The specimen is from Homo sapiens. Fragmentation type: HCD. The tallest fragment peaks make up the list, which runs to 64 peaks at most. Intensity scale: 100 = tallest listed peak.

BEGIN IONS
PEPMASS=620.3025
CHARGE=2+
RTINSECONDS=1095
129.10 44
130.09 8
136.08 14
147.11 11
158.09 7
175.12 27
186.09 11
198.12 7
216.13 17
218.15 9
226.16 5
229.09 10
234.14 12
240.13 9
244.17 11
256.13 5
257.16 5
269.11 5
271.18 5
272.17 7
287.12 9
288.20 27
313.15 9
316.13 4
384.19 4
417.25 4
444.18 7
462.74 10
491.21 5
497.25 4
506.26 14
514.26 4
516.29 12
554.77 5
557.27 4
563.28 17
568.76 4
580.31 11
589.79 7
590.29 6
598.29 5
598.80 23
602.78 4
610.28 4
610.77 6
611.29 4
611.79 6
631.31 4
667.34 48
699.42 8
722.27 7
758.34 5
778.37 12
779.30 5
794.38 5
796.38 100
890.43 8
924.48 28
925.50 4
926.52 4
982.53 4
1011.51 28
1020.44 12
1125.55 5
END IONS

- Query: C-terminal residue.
  R (arginine).

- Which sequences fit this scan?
  (carb)-ANSKESYELR (firm, 99%)

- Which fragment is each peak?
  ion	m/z
Imm-Y	136.08
y1-NH3	158.09
y1	175.12
SK-H2O internal	198.12
SK internal	216.13
b2	229.09
y2-NH3	271.18
y2	288.20
b3	316.13
y3	417.25
y7++	462.74
y8-H2O++	497.25
y8++	506.26
y9-NH3++	554.77
y9++	563.28
y4	580.31
parent-H2O++	611.29
parent-NH3++	611.79
y5	667.34
y6-H2O	778.37
y6	796.38
y7	924.48
y8	1011.51
y9	1125.55

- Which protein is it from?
  Large ribosomal subunit protein eL22 (RPL22, P35268), residues 104 to 113.